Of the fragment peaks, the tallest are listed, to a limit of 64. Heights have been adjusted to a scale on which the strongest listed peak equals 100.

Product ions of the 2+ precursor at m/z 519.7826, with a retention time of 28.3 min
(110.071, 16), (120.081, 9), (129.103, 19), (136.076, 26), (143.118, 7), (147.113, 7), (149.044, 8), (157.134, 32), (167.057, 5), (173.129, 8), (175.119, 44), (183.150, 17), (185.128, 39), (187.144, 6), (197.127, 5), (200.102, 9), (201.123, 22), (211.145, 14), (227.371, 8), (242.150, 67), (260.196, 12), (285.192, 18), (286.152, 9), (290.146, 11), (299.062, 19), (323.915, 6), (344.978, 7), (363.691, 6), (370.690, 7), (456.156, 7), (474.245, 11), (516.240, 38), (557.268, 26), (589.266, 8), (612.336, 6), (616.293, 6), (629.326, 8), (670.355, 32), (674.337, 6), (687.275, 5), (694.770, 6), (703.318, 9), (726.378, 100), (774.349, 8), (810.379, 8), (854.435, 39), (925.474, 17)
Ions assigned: 726.378 = y6; 242.150 = b3; 175.119 = y1; 854.435 = y8; 185.128 = b2; 516.240 = y4; 157.134 = a2; 925.474 = y9; 183.150 = internal PL-CO; 211.145 = internal PL; 290.146 = y2; 200.102 = internal AGA; 629.326 = y5; 363.691 = y6++
First choice: LAGAPLPEDR
How sure: 99%
Modifications: none
Bond coverage: 8 of 9
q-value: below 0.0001
From protein: Steryl-sulfatase (STS, P08842)
Position in protein: 410-419
Observed mass: 1037.551 Da

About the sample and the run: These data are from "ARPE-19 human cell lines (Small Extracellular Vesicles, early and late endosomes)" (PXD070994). The sample was taken from Homo sapiens. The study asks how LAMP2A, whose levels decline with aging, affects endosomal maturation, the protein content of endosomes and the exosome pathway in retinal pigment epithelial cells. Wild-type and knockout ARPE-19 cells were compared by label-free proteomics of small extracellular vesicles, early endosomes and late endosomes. Experimental condition: strain: ARPE-19; material: late endosomes; genotype: wild type. The peptides come from proteins digested with trypsin. The data come from Q Exactive HF.